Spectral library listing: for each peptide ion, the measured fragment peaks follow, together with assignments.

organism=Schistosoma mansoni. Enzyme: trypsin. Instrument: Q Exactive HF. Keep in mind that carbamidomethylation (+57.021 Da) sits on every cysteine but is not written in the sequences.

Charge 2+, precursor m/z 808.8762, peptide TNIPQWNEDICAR
115.087 [41],
129.065 [24],
129.102 [51],
136.075 [59],
147.064 [35],
147.113 [36],
159.411 [21],
164.242 [22],
172.071 [23],
175.119 [59] y(1),
198.087 [29] b(2)-H2O,
198.305 [39],
198.316 [163],
200.168 [25],
214.156 [27],
216.097 [522] b(2),
226.119 [144] int(PQ),
230.114 [24],
234.146 [23],
258.145 [36],
262.112 [27],
268.824 [23],
283.647 [27],
288.035 [28],
327.201 [28],
341.144 [44],
394.077 [33],
399.408 [61],
399.438 [140],
399.475 [66],
519.272 [191] y(4),
592.189 [38],
740.389 [48],
800.677 [41],
877.386 [227] y(7),
936.479 [80],
1063.461 [590] y(8),
1288.568 [1000] y(10),
1355.062 [69],
1597.615 [261],
1597.882 [368]
Match confidence: 0.99

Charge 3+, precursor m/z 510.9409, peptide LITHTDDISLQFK
110.070 [517] imm H,
120.081 [631] imm F,
129.102 [639] y(1)-H2O,
130.086 [277] y(1)-NH3,
131.118 [271],
136.075 [194],
143.118 [455],
147.112 [415] y(1),
173.128 [667] int(IS-CO),
174.058 [83],
175.118 [158],
183.113 [71] int(IS-H2O),
195.087 [143],
197.128 [104],
197.165 [72],
199.180 [622] a(2),
201.123 [321] int(IS),
225.123 [165],
227.175 [92] b(2),
234.144 [103],
239.114 [673] int(TH),
242.150 [219] int(LQ),
242.186 [279],
244.093 [187],
257.124 [89],
260.138 [78],
276.133 [84] int(QF),
294.180 [564] y(2),
321.177 [81],
329.181 [96] int(SLQ),
352.197 [73] int(ITH),
357.176 [95],
369.284 [68],
401.411 [119],
401.484 [72],
401.509 [77],
404.228 [181] y(3)-H2O,
405.214 [322] y(3)-NH3,
422.240 [185] y(3),
455.188 [76] int(THTD),
469.168 [183] int(HTDD),
478.581 [83],
535.324 [180] y(4),
536.277 [72],
552.204 [129],
570.214 [378],
619.354 [249],
622.354 [1000] y(5),
674.333 [255],
681.343 [67],
691.355 [96],
718.424 [88],
751.396 [488],
752.326 [91],
778.375 [234] b(7)-H2O,
796.382 [978] b(7),
819.455 [128],
820.470 [72],
847.469 [130],
850.467 [226] y(7),
932.540 [127],
965.491 [134] y(8),
1049.510 [90] y(9)-NH3,
1066.542 [475] y(9)
Match confidence: 0.99